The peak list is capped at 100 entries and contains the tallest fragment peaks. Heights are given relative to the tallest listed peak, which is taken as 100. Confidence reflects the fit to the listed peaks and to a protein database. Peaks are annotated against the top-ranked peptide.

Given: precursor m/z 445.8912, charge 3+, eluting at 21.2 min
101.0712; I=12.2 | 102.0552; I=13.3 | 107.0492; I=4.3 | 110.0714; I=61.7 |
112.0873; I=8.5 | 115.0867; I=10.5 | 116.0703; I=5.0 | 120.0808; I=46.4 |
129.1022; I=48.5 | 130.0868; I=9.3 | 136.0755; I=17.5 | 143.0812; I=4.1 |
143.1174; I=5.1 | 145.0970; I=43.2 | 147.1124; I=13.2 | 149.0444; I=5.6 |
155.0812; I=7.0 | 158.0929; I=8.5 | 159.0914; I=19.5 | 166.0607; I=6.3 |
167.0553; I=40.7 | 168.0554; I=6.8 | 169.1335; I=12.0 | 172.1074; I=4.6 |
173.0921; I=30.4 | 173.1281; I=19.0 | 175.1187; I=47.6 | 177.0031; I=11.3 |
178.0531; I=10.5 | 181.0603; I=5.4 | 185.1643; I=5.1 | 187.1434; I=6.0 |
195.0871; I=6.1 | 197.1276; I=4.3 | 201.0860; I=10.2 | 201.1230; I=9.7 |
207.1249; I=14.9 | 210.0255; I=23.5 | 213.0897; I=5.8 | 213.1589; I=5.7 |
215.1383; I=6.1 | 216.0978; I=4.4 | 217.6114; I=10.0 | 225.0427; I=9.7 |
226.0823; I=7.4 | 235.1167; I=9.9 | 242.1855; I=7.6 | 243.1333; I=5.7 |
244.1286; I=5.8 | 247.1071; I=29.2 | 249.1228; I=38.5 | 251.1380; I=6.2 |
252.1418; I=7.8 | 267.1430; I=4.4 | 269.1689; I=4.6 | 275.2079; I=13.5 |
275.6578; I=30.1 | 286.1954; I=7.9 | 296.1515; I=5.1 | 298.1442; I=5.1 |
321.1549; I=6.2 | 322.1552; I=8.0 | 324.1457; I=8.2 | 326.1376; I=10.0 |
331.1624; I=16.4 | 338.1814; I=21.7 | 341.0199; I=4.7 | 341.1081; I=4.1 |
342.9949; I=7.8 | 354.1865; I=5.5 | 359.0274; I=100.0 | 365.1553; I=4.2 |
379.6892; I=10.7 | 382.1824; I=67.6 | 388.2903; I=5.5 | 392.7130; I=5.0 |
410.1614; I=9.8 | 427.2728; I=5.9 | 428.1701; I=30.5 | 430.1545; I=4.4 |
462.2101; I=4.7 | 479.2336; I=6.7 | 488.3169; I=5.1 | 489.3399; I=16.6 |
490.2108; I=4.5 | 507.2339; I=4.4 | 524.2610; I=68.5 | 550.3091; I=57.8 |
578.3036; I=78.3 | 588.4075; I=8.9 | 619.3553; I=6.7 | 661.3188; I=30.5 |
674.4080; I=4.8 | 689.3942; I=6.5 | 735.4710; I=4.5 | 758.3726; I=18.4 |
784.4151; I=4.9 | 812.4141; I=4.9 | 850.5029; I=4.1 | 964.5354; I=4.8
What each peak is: 175.1187 y1 +R, 338.1814 y2 +Y, 524.2610 y3 +W, 661.3188 y4 +H, 331.1624 y4^2, 758.3726 y5 +P, 379.6892 y5^2, 226.0823 b2 +(pyro)-QN, 382.1824 b3 +R, 479.2336 b4 +P, 578.3036 b5 +V, 812.4141 b7 +PH, 158.0929 y1-17, 321.1549 y2-17, 507.2339 y3-17, 365.1553 b3-17, 462.2101 b4-17, 354.1865 a3, 550.3091 a5, 784.4151 a7, 101.0712 immonium Q, 110.0714 immonium H, 112.0873 immonium R-17, 136.0755 immonium Y, 159.0914 immonium W
Interpretation: (pyro)-QNRPVPHWYR
Est. probability: 90%
Modified residues: cyclisation to pyroglutamate on the N-terminus | Chemical formula: C62H86N20O14 | Intensity explained: 39% | Bond coverage: 8 of 9 | Source protein: 60S ribosomal protein L39 (PF3D7_0611700, C0H4H3) | Taxon: Plasmodium falciparum
Probably mixed in: TAAENDFVTLKK, 3+, precursor 446.24. Ions: 147.1124 y1, 173.0921 b2, 244.1286 b3, 275.2079 y2, 388.2903 y3, 489.3399 y4, 588.4075 y5, 735.4710 y6, 850.5029 y7

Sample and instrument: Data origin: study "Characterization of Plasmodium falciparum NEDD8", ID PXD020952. Material from Plasmodium falciparum D10 was analysed. Recorded for this sample: strain: D10; material: asexual erythrocytic stage parasites (saponin-isolated); genotype: expressing HA-tagged PfNEDD8; treatment: anti-HA immunoprecipitation; medium: RPMI1640-albumax in human erythrocytes; time: asynchronous culture; extract: anti-HA immunoprecipitate, in-gel trypsin digest. Proteolysis was carried out with trypsin. Instrument and fragmentation method: Q Exactive HF, HCD.